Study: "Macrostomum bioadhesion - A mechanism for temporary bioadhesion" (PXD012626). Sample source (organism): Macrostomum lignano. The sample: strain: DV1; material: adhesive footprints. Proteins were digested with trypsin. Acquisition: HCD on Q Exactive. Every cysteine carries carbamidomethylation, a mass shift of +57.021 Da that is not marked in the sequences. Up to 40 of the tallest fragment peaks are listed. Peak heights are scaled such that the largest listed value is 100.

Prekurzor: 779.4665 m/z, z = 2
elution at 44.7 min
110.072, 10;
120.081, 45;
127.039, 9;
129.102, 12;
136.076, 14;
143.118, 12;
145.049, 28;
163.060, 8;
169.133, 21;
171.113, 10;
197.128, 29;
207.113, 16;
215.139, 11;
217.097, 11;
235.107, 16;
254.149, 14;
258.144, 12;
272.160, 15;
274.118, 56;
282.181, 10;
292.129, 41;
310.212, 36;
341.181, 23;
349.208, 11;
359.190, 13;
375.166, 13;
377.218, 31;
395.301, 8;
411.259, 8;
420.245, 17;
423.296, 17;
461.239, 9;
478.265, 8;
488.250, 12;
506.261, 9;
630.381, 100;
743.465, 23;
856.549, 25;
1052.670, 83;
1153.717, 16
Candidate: FSGLTPVLLPIATTK
Estimated confidence: firm
Elemental formula: C74H124N16O20
Calculated monoisotopic mass: 1556.9178 Da
Mass error: +0.4 ppm
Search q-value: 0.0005
Measured neutral mass: 1556.918 Da
Order taken from the database: F1-S2, P6-V7, P10-I11, T13-K15
Peak identities:
| m/z | ion |
|---|---|
| 349.208 | y3 +TTK |
| 420.245 | y4 +A |
| 630.381 | y6 +PI |
| 743.465 | y7 +L |
| 856.549 | y8 +L |
| 1052.670 | y10 +PV |
| 1153.717 | y11 +T |
| 235.107 | b2 +FS |
| 292.129 | b3 +G |
| 506.261 | b5 +LT |
| 129.102 | y1-H2O |
| 217.097 | b2-H2O |
| 274.118 | b3-H2O |
| 488.250 | b5-H2O |
| 207.113 | a2 |
| 478.265 | a5 |
| 143.118 | int GL-CO |
| 169.133 | int PV-CO |
| 171.113 | int GL |
| 197.128 | int PV |
| 215.139 | int LT |
| 254.149 | int GLT-H2O |
| 258.144 | int SGL |
| 272.160 | int GLT |
| 282.181 | int PIA |
| 310.212 | int PVL |
| 359.190 | int SGLT |
| 411.259 | int LTPV |
| 423.296 | int PVLL |
| 120.081 | imm. F |